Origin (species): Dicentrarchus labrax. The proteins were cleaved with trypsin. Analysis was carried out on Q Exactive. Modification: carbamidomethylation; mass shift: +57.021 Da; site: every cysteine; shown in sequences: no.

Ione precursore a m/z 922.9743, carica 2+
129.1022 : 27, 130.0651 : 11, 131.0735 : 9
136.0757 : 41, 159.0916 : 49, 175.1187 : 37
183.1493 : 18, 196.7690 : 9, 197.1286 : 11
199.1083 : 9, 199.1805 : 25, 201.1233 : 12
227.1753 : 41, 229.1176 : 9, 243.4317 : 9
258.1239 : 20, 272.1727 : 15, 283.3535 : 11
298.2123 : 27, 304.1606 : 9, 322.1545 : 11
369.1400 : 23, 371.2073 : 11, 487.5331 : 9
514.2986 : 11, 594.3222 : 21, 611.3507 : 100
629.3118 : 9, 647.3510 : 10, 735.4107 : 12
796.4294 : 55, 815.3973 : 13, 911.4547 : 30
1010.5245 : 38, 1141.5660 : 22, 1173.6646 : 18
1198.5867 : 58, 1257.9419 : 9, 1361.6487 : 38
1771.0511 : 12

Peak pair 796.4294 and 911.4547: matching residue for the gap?
The peaks are 115.0253 apart, matching aspartate (D) with residue mass 115.0269.

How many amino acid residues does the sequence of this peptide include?
The peptide is 16 residues long.

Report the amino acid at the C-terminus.
That is arginine (R).

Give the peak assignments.
imm. Y 136.0757, imm. W 159.0916, y1 175.1187, a2 199.1805, b2 227.1753, internal-AW 258.1239, b3 298.2123, y2 304.1606, internal-LAW 371.2073, y4 514.2986, y5-NH3 594.3222, y5 611.3507, b5 647.3510, y7 796.4294, y8 911.4547, y9 1010.5245, y10 1141.5660, y11 1198.5867, y12 1361.6487

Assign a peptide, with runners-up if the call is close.
LLAWYGMVDGQPPLER
How sure: firm

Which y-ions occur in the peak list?
y1, y2, y4, y5, y7, y8, y9, y10, y11 and y12.